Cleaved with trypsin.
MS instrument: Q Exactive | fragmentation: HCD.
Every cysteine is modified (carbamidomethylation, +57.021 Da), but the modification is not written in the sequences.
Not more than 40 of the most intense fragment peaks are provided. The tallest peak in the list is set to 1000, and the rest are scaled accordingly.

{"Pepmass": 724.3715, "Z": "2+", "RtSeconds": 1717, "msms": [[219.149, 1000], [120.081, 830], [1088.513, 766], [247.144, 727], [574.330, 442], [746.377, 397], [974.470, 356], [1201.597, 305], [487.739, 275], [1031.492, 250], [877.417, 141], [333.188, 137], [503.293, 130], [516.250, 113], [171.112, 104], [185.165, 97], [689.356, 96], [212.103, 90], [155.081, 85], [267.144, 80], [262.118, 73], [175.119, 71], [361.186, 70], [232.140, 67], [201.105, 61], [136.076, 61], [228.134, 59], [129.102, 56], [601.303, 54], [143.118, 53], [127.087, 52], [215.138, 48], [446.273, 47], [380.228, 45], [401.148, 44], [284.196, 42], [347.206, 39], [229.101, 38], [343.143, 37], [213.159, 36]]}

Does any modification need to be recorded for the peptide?
No, none.

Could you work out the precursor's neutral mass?
First m/z − 1.00728, then × 2: 1446.728 Da.

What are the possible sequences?
FVIGGPMGDAGLTGR (very high)

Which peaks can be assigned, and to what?
y1+ = 175.119; y2+ = 232.140; y3+ = 333.188; y4+ = 446.273; y5+ = 503.293; y6+ = 574.330; y7+ = 689.356; y8+ = 746.377; y9+ = 877.417; y10+ = 974.470; y10++ = 487.739; y11+ = 1031.492; y11++ = 516.250; y12+ = 1088.513; y13+ = 1201.597; y13++ = 601.303; b2+ = 247.144; a2+ = 219.149; int(GP-CO) = 127.087; int(IG-CO) = 143.118; int(GP) = 155.081; int(IG) = 171.112; int(VI-CO) = 185.165; int(PM-CO) = 201.105; int(GGP) = 212.103; int(VI) = 213.159; int(LT) = 215.138; int(IGG) = 228.134; int(PM) = 229.101; int(GGPM) = 343.143; int(PMGD) = 401.148; immonium F = 120.081